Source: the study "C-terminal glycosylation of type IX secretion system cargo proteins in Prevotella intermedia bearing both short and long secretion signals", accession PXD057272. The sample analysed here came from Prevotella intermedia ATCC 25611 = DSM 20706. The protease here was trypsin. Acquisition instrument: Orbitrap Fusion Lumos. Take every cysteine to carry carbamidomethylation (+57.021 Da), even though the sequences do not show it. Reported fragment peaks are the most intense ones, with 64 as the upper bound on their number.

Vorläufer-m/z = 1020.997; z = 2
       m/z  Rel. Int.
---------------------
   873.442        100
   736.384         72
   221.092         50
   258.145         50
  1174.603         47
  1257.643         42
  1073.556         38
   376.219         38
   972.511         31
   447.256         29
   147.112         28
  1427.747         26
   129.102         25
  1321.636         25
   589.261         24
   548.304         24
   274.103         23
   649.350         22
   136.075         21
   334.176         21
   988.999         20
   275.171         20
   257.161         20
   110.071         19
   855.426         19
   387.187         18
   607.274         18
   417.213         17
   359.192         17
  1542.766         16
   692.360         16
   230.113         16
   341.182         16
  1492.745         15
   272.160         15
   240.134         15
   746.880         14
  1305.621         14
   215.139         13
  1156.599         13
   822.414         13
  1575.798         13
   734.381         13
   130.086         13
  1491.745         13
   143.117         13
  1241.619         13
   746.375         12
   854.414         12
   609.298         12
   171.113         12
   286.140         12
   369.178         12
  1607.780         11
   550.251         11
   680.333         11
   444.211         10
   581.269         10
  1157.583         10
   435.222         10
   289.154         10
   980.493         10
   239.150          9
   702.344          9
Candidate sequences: unassigned